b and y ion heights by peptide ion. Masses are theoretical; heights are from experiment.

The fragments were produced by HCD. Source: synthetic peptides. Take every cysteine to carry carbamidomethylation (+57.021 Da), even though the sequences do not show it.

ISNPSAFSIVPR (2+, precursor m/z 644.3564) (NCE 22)
175.12 2 y1
201.12 10 b2
272.17 31 y2
315.17 25 b3
371.24 21 y3
412.22 2 b4
484.32 8 y4
487.28 67 y9 2+
499.25 4 b5
544.30 73 y10 2+
570.29 8 b6
571.36 23 y5
587.81 8 y11 2+
717.36 6 b7
718.42 33 y6
789.46 15 y7
876.49 12 y8
917.47 4 b9
973.55 100 y9
1016.54 6 b10
1087.59 12 y10
1174.62 8 y11

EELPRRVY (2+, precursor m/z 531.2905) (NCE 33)
182.08 31 y1
259.09 54 b2
345.71 15 y5 2+
391.22 29 b6 2+
402.25 100 y6 2+
437.25 10 y3
440.75 24 b7 2+
466.77 59 y7 2+
690.40 6 y5

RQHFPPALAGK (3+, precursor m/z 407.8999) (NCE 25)
147.11 7 y1
204.13 4 y2
211.62 15 b3 2+
275.17 6 y3
278.68 6 y6 2+
285.15 34 b4 2+
285.17 3 b2
327.20 99 y7 2+
333.68 12 b5 2+
388.26 4 y4
400.74 3 y8 2+
417.72 10 b7 2+
422.23 100 b3
459.29 7 y5
474.26 4 b8 2+
509.78 1 b9 2+
556.35 56 y6
569.29 62 b4
653.40 74 y7
800.47 1 y8
834.44 1 b7

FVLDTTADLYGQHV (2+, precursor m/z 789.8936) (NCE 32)
247.14 100 b2
255.15 52 y2
360.23 6 b3
383.20 5 y3
440.23 45 y4
475.26 8 b4
502.25 3 y9 2+
576.30 3 b5
603.29 30 y5
716.37 23 y6
831.40 25 y7
902.44 29 y8
1003.48 26 y9
1104.53 23 y10
1219.56 32 y11
1332.64 33 y12

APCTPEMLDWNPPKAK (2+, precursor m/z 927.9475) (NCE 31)
147.11 2 y1
169.10 18 b2
218.15 6 y2
329.13 32 b3
346.24 3 y3
430.18 48 b4
443.30 14 y4
540.35 100 y5
600.32 1 y10 2+
654.39 16 y6
656.27 5 b6
713.36 22 y12 2+
763.89 11 y13 2+
787.31 4 b7
840.47 27 y7
843.90 9 y14 2+
854.89 4 b15 2+
892.43 30 y15 2+
900.40 6 b8
955.50 18 y8
1015.42 10 b9
1068.58 13 y9
1199.62 14 y10
1201.50 1 b10
1315.54 11 b11
1328.67 6 y11
1425.72 79 y12
1526.77 13 y13
1686.80 8 y14

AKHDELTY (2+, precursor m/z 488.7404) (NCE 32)
182.08 100 y1
200.14 9 b2
283.13 58 y2
291.14 3 b5 2+
337.20 4 b3
347.68 10 b6 2+
398.20 13 b7 2+
452.23 12 b4
453.22 3 y7 2+
581.27 20 b5
694.35 33 b6
795.40 22 b7

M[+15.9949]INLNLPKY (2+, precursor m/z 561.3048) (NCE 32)
182.08 5 y1
261.13 23 b2
310.18 22 y2
375.17 19 b3
407.23 100 y3
488.25 9 b4
520.31 15 y4
602.30 12 b5
634.36 20 y5
715.38 17 b6
747.44 14 y6
861.48 57 y7
974.57 8 y8